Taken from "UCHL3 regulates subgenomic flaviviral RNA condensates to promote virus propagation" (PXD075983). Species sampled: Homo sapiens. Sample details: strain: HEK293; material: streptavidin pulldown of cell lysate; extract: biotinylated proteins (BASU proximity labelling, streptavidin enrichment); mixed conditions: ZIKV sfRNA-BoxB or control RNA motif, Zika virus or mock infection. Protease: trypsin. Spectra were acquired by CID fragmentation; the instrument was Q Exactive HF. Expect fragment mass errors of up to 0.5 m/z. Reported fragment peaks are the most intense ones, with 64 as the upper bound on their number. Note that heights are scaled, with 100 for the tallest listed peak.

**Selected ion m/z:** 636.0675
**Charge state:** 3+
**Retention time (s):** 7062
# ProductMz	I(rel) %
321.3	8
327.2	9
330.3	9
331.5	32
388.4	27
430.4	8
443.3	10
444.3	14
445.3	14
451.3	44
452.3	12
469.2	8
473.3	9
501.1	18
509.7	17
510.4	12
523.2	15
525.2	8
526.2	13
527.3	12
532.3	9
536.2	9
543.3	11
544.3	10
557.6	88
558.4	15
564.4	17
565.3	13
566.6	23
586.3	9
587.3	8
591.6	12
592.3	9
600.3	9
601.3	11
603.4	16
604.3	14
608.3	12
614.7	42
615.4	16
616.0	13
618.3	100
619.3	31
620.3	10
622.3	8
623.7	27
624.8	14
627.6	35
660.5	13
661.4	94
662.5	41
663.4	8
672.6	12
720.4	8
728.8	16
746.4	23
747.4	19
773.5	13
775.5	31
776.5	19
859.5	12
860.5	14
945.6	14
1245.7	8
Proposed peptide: [+304.2071]-ELILSGTLNPIK[+304.2071]
P(correct): 0.99
PTMs: a TMTpro tag on the N-terminus and a TMTpro tag on K12; Elemental formula: C75[13C]14H154N16[15N]4O24; Error: +0.6 ppm; Explained intensity: 42%; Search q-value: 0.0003; Source protein: Protein prenyltransferase alpha subunit repeat-containing protein 1 (PTAR1, Q7Z6K3); Position in protein: 110-121; Species: Homo sapiens; Neutral mass: 1905.181 Da; Residues whose order the peaks leave open: E1-I3, G6-T7
Fragment ions:
  451.3 y1
  564.4 y2
  661.4 y3
  331.5 y3 2+
  775.5 y4
  388.4 y4 2+
  660.5 b3
  773.5 b4
  860.5 b5
  509.7 b7 2+
  566.6 b8 2+
  1245.7 b9
  557.6 b8-H2O 2+
  623.7 y9 2+ or b9 2+
  452.3 y1 isotope
  662.5 y3 isotope
  776.5 y4 isotope